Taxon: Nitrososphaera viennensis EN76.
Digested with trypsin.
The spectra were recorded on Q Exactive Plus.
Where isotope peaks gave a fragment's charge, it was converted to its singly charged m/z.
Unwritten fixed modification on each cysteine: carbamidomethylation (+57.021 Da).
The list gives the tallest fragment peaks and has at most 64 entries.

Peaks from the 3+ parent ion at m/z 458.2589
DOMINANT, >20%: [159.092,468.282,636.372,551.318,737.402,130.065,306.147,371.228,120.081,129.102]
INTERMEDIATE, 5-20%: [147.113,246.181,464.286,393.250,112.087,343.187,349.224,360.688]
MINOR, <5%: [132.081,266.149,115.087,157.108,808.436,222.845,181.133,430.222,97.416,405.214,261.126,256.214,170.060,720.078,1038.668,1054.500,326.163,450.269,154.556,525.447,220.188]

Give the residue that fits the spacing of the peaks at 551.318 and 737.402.
The gap is 186.084, which matches tryptophan (W), residue mass 186.079.

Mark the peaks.
147.113 (y1 +K); 246.181 (y2 +V); 393.250 (y3 +F); 464.286 (y4 +A); 551.318 (y5 +S); 737.402 (y6 +W); 808.436 (y7 +A); 371.228 (b3 +KIE); 468.282 (b4 +P); 636.372 (b6 +PA); 129.102 (y1-H2O); 360.688 (y6-NH3²⁺); 450.269 (b4-H2O); 266.149 (internal-PPA); 306.147 (internal-SAF); 405.214 (internal-SAFV); 120.081 (imm F); 159.092 (imm W)

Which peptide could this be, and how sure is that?
KIEPPAWSAFVK
Probability correct: 0.99

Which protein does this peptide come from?
Small ribosomal subunit protein eS19 (rps19e, A0A060HNG4), residues 25 to 36.

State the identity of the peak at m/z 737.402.
Assignment for m/z 737.402: y6, i.e. the last 6 residues (WSAFVK), charge 1+.

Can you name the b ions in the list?
b3, b4 and b6.